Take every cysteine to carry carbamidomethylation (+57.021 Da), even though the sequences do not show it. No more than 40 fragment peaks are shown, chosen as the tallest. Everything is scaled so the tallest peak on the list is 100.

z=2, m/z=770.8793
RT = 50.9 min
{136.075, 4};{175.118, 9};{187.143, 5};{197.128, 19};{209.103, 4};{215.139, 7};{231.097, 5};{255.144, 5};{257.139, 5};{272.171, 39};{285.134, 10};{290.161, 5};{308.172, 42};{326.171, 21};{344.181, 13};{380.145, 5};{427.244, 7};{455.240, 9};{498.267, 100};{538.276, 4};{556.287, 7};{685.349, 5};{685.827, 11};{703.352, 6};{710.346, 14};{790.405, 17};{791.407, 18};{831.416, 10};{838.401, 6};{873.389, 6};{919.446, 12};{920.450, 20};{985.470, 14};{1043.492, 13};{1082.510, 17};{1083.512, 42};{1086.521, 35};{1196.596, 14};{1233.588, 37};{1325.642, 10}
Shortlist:
* VAHFTFQPDPEPR (secure)
PTMs: none; Elemental formula: C71H101N19O20; Calculated monoisotopic mass: 1539.7470 Da; Matched intensity: 63%; Bonds covered: 9 of 12; Protein's organism: Homo sapiens; Precursor neutral mass: 1539.744 Da; Peptide ends: one end was not made by the enzyme
Assigned peaks: 175.118 y1, 272.171 y2, 498.267 y4, 710.346 y6, 838.401 y7, 985.470 y8, 1086.521 y9, 1233.588 y10, 685.827 y11²⁺, 308.172 b3, 455.240 b4, 556.287 b5, 703.352 b6, 831.416 b7, 1043.492 b9, 255.144 y2-NH3, 290.161 b3-H2O, 538.276 b5-H2O, 685.349 b6-H2O, 427.244 a4, 209.103 internal-AH, 257.139 internal-HF-CO, 285.134 internal-HF

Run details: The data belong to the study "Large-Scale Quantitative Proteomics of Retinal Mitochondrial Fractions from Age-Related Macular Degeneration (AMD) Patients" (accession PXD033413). Source species: Homo sapiens. Conditions of this sample: material: retinal pigment epithelium, organelle-enriched fraction; clinical group: early AMD (Minnesota Grading System stage 2). Protease: trypsin. Instrument for these spectra: Orbitrap Fusion Lumos.